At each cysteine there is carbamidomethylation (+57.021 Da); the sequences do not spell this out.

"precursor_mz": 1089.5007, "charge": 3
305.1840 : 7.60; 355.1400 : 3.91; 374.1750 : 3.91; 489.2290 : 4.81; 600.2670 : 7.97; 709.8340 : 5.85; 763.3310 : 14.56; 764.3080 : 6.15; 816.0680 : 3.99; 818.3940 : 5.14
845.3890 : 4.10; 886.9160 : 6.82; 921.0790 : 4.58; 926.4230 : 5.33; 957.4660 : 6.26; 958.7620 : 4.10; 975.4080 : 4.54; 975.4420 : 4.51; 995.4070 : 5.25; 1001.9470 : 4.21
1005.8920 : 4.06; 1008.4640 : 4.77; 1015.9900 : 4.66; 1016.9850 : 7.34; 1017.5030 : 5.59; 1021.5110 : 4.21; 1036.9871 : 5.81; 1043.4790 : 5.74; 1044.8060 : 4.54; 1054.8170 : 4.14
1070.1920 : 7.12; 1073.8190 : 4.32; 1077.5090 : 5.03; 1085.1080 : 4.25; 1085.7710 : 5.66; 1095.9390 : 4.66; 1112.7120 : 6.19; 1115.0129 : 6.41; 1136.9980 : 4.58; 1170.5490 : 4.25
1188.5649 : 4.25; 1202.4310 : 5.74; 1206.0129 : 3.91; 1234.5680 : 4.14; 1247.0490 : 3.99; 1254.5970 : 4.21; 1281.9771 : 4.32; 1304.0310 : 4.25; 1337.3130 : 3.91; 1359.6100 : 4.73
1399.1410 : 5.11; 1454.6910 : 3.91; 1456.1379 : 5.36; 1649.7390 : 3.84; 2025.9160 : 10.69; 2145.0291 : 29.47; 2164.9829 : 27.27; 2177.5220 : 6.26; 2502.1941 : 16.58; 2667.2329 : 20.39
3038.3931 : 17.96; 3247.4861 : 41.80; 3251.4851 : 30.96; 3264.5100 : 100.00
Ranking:
1. DIENQYETQITQ[+0.9840]IEHEVSSSGQEVQ[+0.9840]SSAK (10%)
2. DIENQYETQITQ[+0.9840]IEHEVSSSGQ[+0.9840]EVQSSAK (10%)
3. DIENQYETQITQIEHEVSSSGQEVQ[+0.9840]SSAK picked at isotope +1 (10%)
4. DIENQYETQITQIEHEVSSSGQ[+0.9840]EVQSSAK picked at isotope +1 (10%)
Interpreted peaks, assuming the first:
  305.1840 y3
  600.2670 b5
  763.3310 b6
  845.3890 y16²⁺
  975.4080 b8-H2O
  1008.4640 y19-NH3²⁺
  1016.9850 y19²⁺
  1115.0129 b19-NH3²⁺
  1234.5680 b10
  2667.2329 y24
  3038.3931 y27

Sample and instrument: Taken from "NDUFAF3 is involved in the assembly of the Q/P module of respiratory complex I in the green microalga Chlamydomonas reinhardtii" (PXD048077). organism=Chlamydomonas reinhardtii. Sample details: material: purified mitochondria; extract: immunoprecipitation eluate. The proteins were cleaved with trypsin. These spectra were measured on Q Exactive.